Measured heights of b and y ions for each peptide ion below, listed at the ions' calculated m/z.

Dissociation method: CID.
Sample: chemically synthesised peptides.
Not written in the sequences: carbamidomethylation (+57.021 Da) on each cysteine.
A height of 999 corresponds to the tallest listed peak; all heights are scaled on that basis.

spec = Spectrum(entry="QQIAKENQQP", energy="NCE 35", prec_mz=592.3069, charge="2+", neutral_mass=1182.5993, peaks=[(244.1292,65,"y2"),(257.1244,73,"b2"),(370.2085,47,"b3"),(372.1878,25,"y3"),(406.7167,53,"b7^2"),(407.7063,17,"y7^2"),(441.2456,97,"b4"),(464.2484,63,"y8^2"),(470.7460,130,"b8^2"),(486.2307,40,"y4"),(528.2776,15,"y9^2"),(534.7753,999,"b9^2"),(569.3406,26,"b5"),(615.2733,34,"y5"),(698.3832,16,"b6"),(743.3682,173,"y6"),(812.4261,48,"b7"),(814.4053,207,"y7"),(927.4894,150,"y8"),(940.4847,106,"b8"),(1055.5480,3,"y9"),(1068.5432,43,"b9")])

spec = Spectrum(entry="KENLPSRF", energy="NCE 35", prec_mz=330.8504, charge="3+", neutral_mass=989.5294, peaks=[(166.0863,41,"y1"),(205.1133,1,"y3^2"),(243.1396,141,"b4^2"),(253.6397,964,"y4^2"),(258.1448,54,"b2"),(291.6659,45,"b5^2"),(310.1818,43,"y5^2"),(322.1874,104,"y2"),(335.1819,1,"b6^2"),(367.2032,7,"y6^2"),(372.1878,999,"b3"),(409.2194,188,"y3"),(413.2325,57,"b7^2"),(431.7245,15,"y7^2"),(485.2718,403,"b4"),(506.2722,736,"y4"),(619.3562,1,"y5")])

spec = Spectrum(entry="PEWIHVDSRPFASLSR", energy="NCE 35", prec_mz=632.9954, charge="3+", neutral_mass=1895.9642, peaks=[(188.1212,2,"y3^2"),(227.1026,55,"b2"),(262.1510,15,"y2"),(267.1557,21,"y5^2"),(332.1661,9,"b5^2"),(375.2350,23,"y3"),(389.2163,54,"y7^2"),(413.1819,92,"b3"),(439.2138,35,"b7^2"),(462.2671,57,"y4"),(467.2669,61,"y8^2"),(510.7829,999,"y9^2"),(526.2660,119,"b4"),(533.3042,76,"y5"),(560.7803,99,"b9^2"),(568.2964,256,"y10^2"),(609.3067,146,"b10^2"),(617.8306,376,"y11^2"),(663.3250,64,"b5"),(680.3726,48,"y6"),(686.3600,453,"y12^2"),(718.3595,75,"b12^2"),(742.9020,150,"y13^2"),(762.3933,90,"b6"),(777.4254,115,"y7"),(818.4175,48,"b14^2"),(835.9417,514,"y14^2"),(861.9335,34,"b15^2"),(877.4203,298,"b7"),(900.4630,90,"y15^2"),(933.5265,9,"y8"),(964.4523,10,"b8"),(1020.5585,40,"y9"),(1120.5535,6,"b9"),(1135.5854,37,"y10"),(1217.6062,6,"b10")])

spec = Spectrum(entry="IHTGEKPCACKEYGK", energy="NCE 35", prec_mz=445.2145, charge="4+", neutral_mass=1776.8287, peaks=[(147.1128,37,"y1"),(176.6026,3,"b3^2"),(204.1343,96,"y2"),(205.1133,32,"b4^2"),(208.7832,13,"y5^3"),(248.6237,30,"y4^2"),(251.1503,999,"b2"),(255.1414,2,"b7^3"),(285.8058,5,"y7^3"),(308.4850,15,"b8^3"),(312.6712,34,"y5^2"),(332.1640,53,"b9^3"),(339.1494,14,"y8^3"),(352.1979,144,"b3"),(367.1976,426,"y3"),(382.2085,13,"b7^2"),(392.6866,40,"y6^2"),(414.1986,110,"y10^3"),(428.2051,261,"y7^2"),(428.2059,261,"b11^3"),(457.2128,17,"y11^3"),(471.2201,35,"b12^3"),(476.2200,246,"y12^3"),(496.2402,144,"y4"),(508.2204,53,"y8^2"),(525.5745,33,"b13^3"),(538.2620,162,"b5"),(544.5817,265,"b14^3"),(555.5888,399,"y14^3"),(556.7468,862,"y9^2"),(577.7577,84,"b10^2"),(620.7943,87,"y10^2"),(624.3351,44,"y5"),(641.8052,55,"b11^2"),(666.3569,41,"b6"),(685.3156,44,"y11^2"),(706.3265,1,"b12^2"),(713.8263,34,"y12^2"),(784.3658,11,"y6"),(855.4029,9,"y7"),(923.4404,1,"b8"),(1015.4336,3,"y8"),(1112.4863,2,"y9"),(1154.5082,7,"b10")])

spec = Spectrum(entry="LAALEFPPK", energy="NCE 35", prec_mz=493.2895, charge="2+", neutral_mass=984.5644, peaks=[(147.1128,6,"y1"),(185.1284,268,"b2"),(244.1656,41,"y2"),(256.1656,163,"b3"),(309.1683,1,"y5^2"),(341.2183,417,"y3"),(365.7103,3,"y6^2"),(369.2496,109,"b4"),(401.2289,134,"y7^2"),(436.7475,20,"y8^2"),(488.2867,110,"y4"),(498.2922,8,"b5"),(617.3293,360,"y5"),(645.3607,213,"b6"),(730.4134,216,"y6"),(742.4134,50,"b7"),(801.4505,999,"y7"),(839.4662,32,"b8"),(872.4876,91,"y8")])

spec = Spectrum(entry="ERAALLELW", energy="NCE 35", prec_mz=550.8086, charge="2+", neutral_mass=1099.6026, peaks=[(205.0972,468,"y1"),(271.1583,1,"b5^2"),(286.1510,19,"b2"),(318.1812,359,"y2"),(327.7003,6,"b6^2"),(357.1881,13,"b3"),(392.2216,50,"b7^2"),(428.2252,51,"b4"),(447.2238,198,"y3"),(448.7636,289,"b8^2"),(486.2873,4,"y8^2"),(541.3093,292,"b5"),(560.3079,48,"y4"),(654.3933,350,"b6"),(673.3920,25,"y5"),(744.4291,9,"y6"),(783.4359,468,"b7"),(815.4662,24,"y7"),(896.5200,999,"b8"),(971.5673,5,"y8")])

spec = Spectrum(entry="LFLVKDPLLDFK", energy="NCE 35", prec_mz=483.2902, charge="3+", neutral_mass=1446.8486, peaks=[(147.1128,3,"y1"),(205.1077,8,"y3^2"),(261.1598,269,"b2"),(294.1812,124,"y2"),(301.2072,2,"b5^2"),(318.1918,16,"y5^2"),(358.7207,22,"b6^2"),(366.7182,34,"y6^2"),(374.2438,43,"b3"),(407.2471,23,"b7^2"),(409.2082,30,"y3"),(424.2316,26,"y7^2"),(463.7891,71,"b8^2"),(473.3122,77,"b4"),(488.2791,17,"y8^2"),(520.3312,10,"b9^2"),(522.2922,142,"y4"),(537.8134,177,"y9^2"),(577.8446,84,"b10^2"),(594.3553,999,"y10^2"),(601.4072,12,"b5"),(635.3763,9,"y5"),(651.3788,7,"b11^2"),(667.8896,107,"y11^2"),(716.4341,17,"b6"),(732.4291,29,"y6"),(813.4869,24,"b7"),(847.4560,14,"y7"),(926.5710,8,"b8"),(975.5510,6,"y8")])

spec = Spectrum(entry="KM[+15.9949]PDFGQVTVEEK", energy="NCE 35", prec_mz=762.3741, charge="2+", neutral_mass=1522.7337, peaks=[(276.1376,151,"b2"),(276.1554,151,"y2"),(373.1904,2,"b3"),(405.1980,27,"y3"),(410.6866,3,"b7^2"),(416.7242,3,"y7^2"),(445.2349,4,"y8^2"),(460.2207,2,"b8^2"),(488.2173,62,"b4"),(504.2664,36,"y4"),(560.2788,4,"b10^2"),(576.2826,4,"y10^2"),(605.3141,88,"y5"),(624.8001,111,"b11^2"),(624.8090,111,"y11^2"),(635.2858,21,"b5"),(689.3214,95,"b12^2"),(692.3073,8,"b6"),(698.3267,391,"y12^2"),(704.3825,44,"y6"),(820.3658,13,"b7"),(832.4411,19,"y7"),(889.4625,106,"y8"),(919.4342,31,"b8"),(1020.4819,24,"b9"),(1036.5310,218,"y9"),(1119.5503,48,"b10"),(1151.5579,38,"y10"),(1248.5929,999,"b11"),(1248.6107,999,"y11"),(1377.6355,41,"b12"),(1395.6461,50,"y12")])

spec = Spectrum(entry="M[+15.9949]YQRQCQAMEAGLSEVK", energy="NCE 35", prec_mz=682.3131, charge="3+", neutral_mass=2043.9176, peaks=[(246.1812,183,"y2"),(288.1736,22,"y5^2"),(298.1365,84,"b4^2"),(311.1060,75,"b2"),(352.2029,18,"y7^2"),(362.1658,31,"b5^2"),(375.2238,199,"y3"),(439.1646,202,"b3"),(442.1811,205,"b6^2"),(462.2558,370,"y4"),(482.2444,185,"y9^2"),(506.2104,510,"b7^2"),(541.7289,400,"b8^2"),(575.3399,432,"y5"),(581.7922,388,"y11^2"),(595.2657,199,"b4"),(607.2492,992,"b9^2"),(632.3614,999,"y6"),(661.8076,446,"y12^2"),(671.7705,345,"b10^2"),(703.3985,808,"y7"),(707.2891,700,"b11^2"),(723.3243,174,"b5"),(725.8369,176,"y13^2"),(735.7997,280,"b12^2"),(792.3418,526,"b13^2"),(832.4411,628,"y8"),(835.8578,223,"b14^2"),(883.3549,90,"b6"),(900.3791,185,"b15^2"),(949.9133,334,"b16^2"),(963.4816,379,"y9"),(1011.4135,65,"b7"),(1034.5187,368,"y10"),(1082.4506,132,"b8"),(1162.5773,75,"y11")])

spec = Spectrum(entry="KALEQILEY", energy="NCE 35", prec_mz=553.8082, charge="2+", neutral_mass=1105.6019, peaks=[(182.0812,376,"y1"),(200.1394,6,"b2"),(311.1237,182,"y2"),(313.2234,35,"b3"),(342.2080,13,"b6^2"),(398.7500,80,"b7^2"),(424.2078,159,"y3"),(442.2660,90,"b4"),(463.2713,372,"b8^2"),(537.2919,118,"y4"),(570.3246,84,"b5"),(665.3505,61,"y5"),(683.4086,300,"b6"),(794.3931,39,"y6"),(796.4927,679,"b7"),(907.4771,25,"y7"),(925.5353,999,"b8"),(978.5142,4,"y8")])